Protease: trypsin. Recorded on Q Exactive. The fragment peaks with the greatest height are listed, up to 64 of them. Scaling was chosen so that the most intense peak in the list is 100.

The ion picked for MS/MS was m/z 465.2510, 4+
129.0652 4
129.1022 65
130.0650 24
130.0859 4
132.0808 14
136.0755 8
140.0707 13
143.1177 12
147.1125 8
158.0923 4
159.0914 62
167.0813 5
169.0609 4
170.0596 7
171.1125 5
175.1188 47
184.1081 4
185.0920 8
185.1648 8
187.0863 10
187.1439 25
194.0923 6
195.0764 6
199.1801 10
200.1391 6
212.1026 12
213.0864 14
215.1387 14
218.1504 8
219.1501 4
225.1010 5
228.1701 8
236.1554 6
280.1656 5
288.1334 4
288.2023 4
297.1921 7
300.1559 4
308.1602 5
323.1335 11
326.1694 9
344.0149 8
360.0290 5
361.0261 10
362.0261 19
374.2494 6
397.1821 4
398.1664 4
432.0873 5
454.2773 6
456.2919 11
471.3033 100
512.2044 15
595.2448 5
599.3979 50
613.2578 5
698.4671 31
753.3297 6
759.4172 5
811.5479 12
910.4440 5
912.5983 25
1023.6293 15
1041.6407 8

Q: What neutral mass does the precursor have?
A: 1856.975 Da, from (m/z − 1.00728) × 4.

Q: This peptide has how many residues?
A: Number of residues: 16.

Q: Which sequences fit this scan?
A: QTQGDTWETLVKPAKR
Reliability: high, 99%
Competing matches: -

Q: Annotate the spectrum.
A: 175.1188 [y1 +R], 374.2494 [y3 +AK], 471.3033 [y4 +P], 236.1554 [y4^2], 599.3979 [y5 +K], 698.4671 [y6 +V], 811.5479 [y7 +L], 912.5983 [y8 +T], 1041.6407 [y9 +E], 158.0923 [y1-17], 454.2773 [y4-17], 1023.6293 [y9-18], 212.1026 [b2-18], 213.0864 [b2-17], 397.1821 [b4-18], 398.1664 [b4-17], 512.2044 [b5-18], 613.2578 [b6-18], 187.1439 [internal-TL-28], 200.1391 [internal-AK], 215.1387 [internal-TL], 228.1701 [internal-VK], 288.1334 [internal-TW], 297.1921 [internal-KPA], 159.0914 [imm W]

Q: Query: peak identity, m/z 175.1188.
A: The peak at m/z 175.1188 is the ion y1, which here means the last residue (R), charge 1+.

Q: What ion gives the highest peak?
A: That's y4 at m/z 471.3033, in other words the last 4 residues (PAKR), charge 1+.

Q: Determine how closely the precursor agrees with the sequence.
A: The computed m/z is 465.2509; the error is therefore +0.2 ppm.